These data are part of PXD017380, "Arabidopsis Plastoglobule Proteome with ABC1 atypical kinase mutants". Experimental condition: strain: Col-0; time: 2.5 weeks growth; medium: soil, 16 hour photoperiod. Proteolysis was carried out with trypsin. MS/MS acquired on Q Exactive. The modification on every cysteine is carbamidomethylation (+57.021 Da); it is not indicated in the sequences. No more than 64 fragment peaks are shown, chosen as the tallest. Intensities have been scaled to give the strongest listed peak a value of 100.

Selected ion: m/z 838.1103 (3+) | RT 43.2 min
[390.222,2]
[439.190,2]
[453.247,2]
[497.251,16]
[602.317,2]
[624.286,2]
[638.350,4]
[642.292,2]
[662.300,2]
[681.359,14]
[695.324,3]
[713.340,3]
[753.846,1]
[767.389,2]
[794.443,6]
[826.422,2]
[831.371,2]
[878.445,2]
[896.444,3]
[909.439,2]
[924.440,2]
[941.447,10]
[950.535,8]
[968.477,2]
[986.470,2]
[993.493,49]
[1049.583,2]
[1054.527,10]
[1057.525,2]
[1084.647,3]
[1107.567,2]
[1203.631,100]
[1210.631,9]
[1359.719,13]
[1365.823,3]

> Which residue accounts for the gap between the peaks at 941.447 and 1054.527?
Subtraction gives 113.080, which matches the residue mass of leucine or isoleucine (L/I) (113.084).

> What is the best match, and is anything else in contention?
EMPVGGAALDLVGVPLPEETFTAAK (very high, 99%)

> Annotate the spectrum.
  638.350 y6
  767.389 y7
  896.444 y8
  993.493 y9
  497.251 y9++
  1203.631 y11
  602.317 y11++
  1359.719 y13
  642.292 b7
  713.340 b8
  826.422 b9
  941.447 b10
  1054.527 b11
  1210.631 b13
  624.286 b7-H2O
  695.324 b8-H2O
  453.247 int PVGGAA